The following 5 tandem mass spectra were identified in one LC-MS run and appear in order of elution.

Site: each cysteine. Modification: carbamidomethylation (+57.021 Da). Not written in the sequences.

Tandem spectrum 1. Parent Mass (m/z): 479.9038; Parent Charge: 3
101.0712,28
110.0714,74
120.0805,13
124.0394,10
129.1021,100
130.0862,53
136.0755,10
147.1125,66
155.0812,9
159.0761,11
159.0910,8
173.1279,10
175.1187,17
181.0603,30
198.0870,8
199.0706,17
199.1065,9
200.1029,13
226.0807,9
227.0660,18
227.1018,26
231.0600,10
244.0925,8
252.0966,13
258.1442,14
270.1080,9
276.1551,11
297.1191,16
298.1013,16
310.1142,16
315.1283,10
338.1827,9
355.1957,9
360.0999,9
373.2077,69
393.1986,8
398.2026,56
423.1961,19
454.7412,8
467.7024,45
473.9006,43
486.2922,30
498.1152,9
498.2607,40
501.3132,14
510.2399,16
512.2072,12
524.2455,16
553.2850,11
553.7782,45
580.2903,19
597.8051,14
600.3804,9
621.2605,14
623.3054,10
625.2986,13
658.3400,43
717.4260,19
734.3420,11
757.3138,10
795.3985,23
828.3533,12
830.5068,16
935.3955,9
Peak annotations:
ion	m/z
y1+ +K	147.1125
y2+ +Q(+0.98)	276.1551
y3+ +P	373.2077
y4+ +I	486.2922
y6+ +GD	658.3400
y7+ +H	795.3985
y7++	398.2026
y8++ +L	454.7412
y9++ +S	498.2607
y11++ +AQ	597.8051
b2+ +QD	244.0925
b3+ +A	315.1283
y1-H2O+	129.1021
y1-NH3+	130.0862
y2-H2O+	258.1442
y3-H2O+	355.1957
y10-H2O++	553.2850
y10-NH3++	553.7782
b2-H2O+	226.0807
b2-NH3+	227.0660
b3-H2O+	297.1191
b3-NH3+	298.1013
b5-H2O+	512.2072
b6-H2O+	625.2986
b9-H2O++	467.7024
b10-H2O++	524.2455
a1+	101.0712
precursor-H2O+++	473.9006
internal PQ(+0.98)-CO	199.1065
internal AQ	200.1029
internal PQ(+0.98)	227.1018
internal HGD	310.1142
internal SLH	338.1827
internal LHGD	423.1961
immonium H	110.0714
Candidate sequences:
  QDAQSLHGDIPQ(+0.98)K (confidence 99%)
Elemental formula: C60H96N18O23; Protein match: Nucleolar RNA helicase 2 (DDX21, Q9NR30); Protein's organism: Homo sapiens; Residues the ladder does not order: Q1-D2, G8-D9

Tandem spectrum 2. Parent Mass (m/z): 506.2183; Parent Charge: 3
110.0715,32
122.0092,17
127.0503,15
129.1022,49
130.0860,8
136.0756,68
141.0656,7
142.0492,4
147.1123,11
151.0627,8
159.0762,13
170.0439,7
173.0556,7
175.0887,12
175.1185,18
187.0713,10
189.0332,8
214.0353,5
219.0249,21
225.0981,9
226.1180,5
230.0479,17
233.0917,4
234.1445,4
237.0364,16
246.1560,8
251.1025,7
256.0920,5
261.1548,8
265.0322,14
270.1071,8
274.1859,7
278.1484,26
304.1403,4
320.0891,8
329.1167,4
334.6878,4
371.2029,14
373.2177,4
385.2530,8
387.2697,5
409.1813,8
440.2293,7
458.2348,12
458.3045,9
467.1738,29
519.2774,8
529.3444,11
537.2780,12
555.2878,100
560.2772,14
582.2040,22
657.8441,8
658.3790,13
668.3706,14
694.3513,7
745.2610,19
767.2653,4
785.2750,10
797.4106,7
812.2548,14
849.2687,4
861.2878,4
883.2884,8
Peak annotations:
ion	m/z
y1+ +K	147.1123
y2+ +S	234.1445
y3+ +H	371.2029
y4+ +S	458.2348
y5+ +P	555.2878
y5++	278.1484
y6+ +L	668.3706
y6++	334.6878
y7+ +E	797.4106
b2+ +GD	173.0556
b3+ +M(+15.99)	320.0891
b8+	849.2687
y1-H2O+	129.1022
y1-NH3+	130.0860
y4-H2O+	440.2293
y5-H2O+	537.2780
b3-CH4SO+	256.0920
b8-CH4SO+	785.2750
internal GPD	270.1071
internal PSHS	409.1813
immonium H	110.0715
Candidate sequences:
  GDM(+15.99)GPDMELPSHSK (confidence 85%)
  GDMGPDM(+15.99)ELPSHSK (confidence 10%)
The peaks do not settle the modification site.
Elemental formula: C61H97N17O24S2; Protein match: Hypermethylated in cancer 2 protein (HIC2, Q96JB3); Protein's organism: Homo sapiens; Residues the ladder does not order: G1-D2, G4-M7

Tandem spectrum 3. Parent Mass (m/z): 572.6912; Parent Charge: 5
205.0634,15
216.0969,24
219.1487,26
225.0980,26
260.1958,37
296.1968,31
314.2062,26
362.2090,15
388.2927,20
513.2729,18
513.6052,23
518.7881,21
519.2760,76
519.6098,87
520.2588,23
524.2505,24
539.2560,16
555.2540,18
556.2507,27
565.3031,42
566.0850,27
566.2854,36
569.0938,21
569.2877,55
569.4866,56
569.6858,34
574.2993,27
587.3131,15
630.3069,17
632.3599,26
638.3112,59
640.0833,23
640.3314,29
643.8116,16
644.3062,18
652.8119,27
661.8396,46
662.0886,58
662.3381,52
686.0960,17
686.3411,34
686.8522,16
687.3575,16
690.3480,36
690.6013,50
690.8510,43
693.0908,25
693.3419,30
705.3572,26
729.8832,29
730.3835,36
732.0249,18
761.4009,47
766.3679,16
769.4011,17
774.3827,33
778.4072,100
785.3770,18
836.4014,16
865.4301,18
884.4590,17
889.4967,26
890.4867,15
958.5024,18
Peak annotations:
ion	m/z
y2+ +LK	260.1958
y3+ +K	388.2927
y5+ +ED	632.3599
y6+ +E	761.4009
y7+ +K	889.4967
y8++ +F	518.7881
y9++ +H	587.3131
y12++ +GVE	729.8832
y13++ +P	778.4072
y13+++	519.2760
b2+ +TN	216.0969
b5+ +SHV	539.2560
b11++	652.8119
y13-H2O++	769.4011
b11-H2O++	643.8116
b11-NH3++	644.3062
precursor-H2O^5	569.0938
precursor-NH3^5	569.2877
y13+++ isotope	519.6098
precursor-NH3^5 isotope	569.4866
precursor-NH3^5 2nd isotope	569.6858
y12++ isotope	730.3835
Candidate sequences:
  TNSHVKEELEHPGVEHFKEEDKLK (confidence 90%)
Elemental formula: C125H195N35O42; Protein match: PHD finger protein 3 (PHF3, Q92576); Protein's organism: Homo sapiens; Residues the ladder does not order: T1-N2, S3-V5, K6-H11, G13-E15, E20-D21, L23-K24

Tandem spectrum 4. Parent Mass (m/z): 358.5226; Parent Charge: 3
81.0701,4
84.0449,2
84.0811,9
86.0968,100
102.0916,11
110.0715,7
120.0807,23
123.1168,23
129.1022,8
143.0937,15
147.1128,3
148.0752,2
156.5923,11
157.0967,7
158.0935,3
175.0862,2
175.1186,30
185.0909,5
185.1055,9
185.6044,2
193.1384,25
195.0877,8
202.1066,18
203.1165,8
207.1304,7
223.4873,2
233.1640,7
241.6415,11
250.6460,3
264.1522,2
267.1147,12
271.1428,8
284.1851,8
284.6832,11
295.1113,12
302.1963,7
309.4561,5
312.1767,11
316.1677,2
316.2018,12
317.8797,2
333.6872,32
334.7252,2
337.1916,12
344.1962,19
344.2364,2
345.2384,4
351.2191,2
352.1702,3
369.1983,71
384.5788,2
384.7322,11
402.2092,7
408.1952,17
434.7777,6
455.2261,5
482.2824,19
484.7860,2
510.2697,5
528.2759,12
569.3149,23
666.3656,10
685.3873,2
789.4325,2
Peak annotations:
ion	m/z
y1+ +R	175.1186
y2+ +H	312.1767
y2++	156.5923
y3+ +G	369.1983
y3++	185.1055
y4+ +L	482.2824
y4++	241.6415
y5+ +S	569.3149
y6+ +P	666.3656
y6++	333.6872
b2+ +M(+15.99)F	295.1113
b3+ +L	408.1952
y1-NH3+	158.0935
y3-NH3+	352.1702
b3-CH4SO+	344.1962
a2+	267.1147
precursor-CH4SO+++	337.1916
internal PS-CO	157.0967
internal PS	185.0909
internal GH	195.0877
immonium L/I	86.0968
immonium H	110.0715
immonium F	120.0807
Candidate sequences:
  M(+15.99)FLPSLGHR (confidence 99%)
Elemental formula: C48H76N14O12S; Protein match: Exosome complex component 10 (EXOSC10, Q01780); Protein's organism: Homo sapiens; Residues the ladder does not order: M1-F2

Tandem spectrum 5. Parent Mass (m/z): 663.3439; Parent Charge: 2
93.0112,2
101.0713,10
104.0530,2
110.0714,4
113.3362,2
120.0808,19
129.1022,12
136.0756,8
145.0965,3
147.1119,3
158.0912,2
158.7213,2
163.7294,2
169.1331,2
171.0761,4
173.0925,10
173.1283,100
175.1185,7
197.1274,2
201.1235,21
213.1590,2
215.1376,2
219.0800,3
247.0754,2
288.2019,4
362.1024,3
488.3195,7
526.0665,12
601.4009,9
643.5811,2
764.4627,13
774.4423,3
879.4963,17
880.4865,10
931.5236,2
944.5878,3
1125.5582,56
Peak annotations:
ion	m/z
y1+ +R	175.1185
y2+ +L	288.2019
y4+ +SL	488.3195
y5+ +L	601.4009
y6+ +Y	764.4627
y7+ +D	879.4963
y9+ +N(+0.98)M	1125.5582
b2+ +TV	201.1235
y1-NH3+	158.0912
a2+	173.1283
internal N(+0.98)M-CO	219.0800
internal N(+0.98)M	247.0754
internal N(+0.98)MD	362.1024
immonium M	104.0530
immonium Y	136.0756
Candidate sequences:
  TVN(+0.98)MDYLSLLR (confidence 99%)
Elemental formula: C58H96N14O19S; Protein match: Replication factor C subunit 1 (RFC1, P35251); Protein's organism: Homo sapiens; Residues the ladder does not order: T1-V2, N3-M4, S8-L9

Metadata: The sample derives from Homo sapiens. Recorded for this sample: method: label-free. Enzymatic digestion was performed using trypsin. Precursors were fragmented using HCD.